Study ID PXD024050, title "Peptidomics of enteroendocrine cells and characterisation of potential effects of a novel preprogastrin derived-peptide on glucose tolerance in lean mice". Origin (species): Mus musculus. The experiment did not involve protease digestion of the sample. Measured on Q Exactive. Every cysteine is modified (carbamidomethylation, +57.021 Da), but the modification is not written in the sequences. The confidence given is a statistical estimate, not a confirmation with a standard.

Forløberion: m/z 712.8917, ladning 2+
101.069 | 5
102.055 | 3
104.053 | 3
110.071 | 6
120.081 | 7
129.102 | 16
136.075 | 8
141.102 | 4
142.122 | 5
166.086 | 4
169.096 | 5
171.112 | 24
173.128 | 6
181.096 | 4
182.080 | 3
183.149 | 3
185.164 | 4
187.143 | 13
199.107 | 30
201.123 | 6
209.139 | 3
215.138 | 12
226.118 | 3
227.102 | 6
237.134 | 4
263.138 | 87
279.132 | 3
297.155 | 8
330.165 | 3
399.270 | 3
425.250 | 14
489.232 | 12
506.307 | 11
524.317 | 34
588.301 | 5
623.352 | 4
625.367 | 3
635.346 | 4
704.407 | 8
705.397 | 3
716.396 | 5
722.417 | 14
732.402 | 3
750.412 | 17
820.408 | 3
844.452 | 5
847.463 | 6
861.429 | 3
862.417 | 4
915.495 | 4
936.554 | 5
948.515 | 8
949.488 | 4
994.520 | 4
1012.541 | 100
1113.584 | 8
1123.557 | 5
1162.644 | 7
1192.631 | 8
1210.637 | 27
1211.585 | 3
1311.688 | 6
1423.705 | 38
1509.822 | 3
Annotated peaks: [(166.086, "y1"), (263.138, "y2"), (489.232, "y4"), (588.301, "y5"), (716.396, "y6"), (844.452, "y7"), (915.495, "y8"), (1012.541, "y9"), (1113.584, "y10"), (1210.637, "y11"), (1311.688, "y12"), (215.138, "b2"), (936.554, "b9"), (1162.644, "b11"), (1192.631, "y11-H2O"), (187.143, "a2"), (141.102, "internal-PA-CO"), (169.096, "internal-PA"), (171.112, "internal-TP-CO"), (181.096, "internal-TP-H2O"), (199.107, "internal-TP"), (227.102, "internal-PE"), (297.155, "internal-PAQ"), (425.250, "internal-PAQK"), (524.317, "internal-PAQKV"), (623.352, "internal-PTPAQK"), (101.069, "imm Q"), (102.055, "imm E"), (120.081, "imm F")]
Candidates, best first:
- ITPTPAQKVPEPF	99%
PTMs: none
Elemental formula: C67H105N15O19
Theoretical neutral mass: 1423.7711 Da
Precursor error: -1.6 ppm
Organism: Mus musculus
Measured neutral mass: 1423.769 Da
Residues the ladder does not order: P10-E11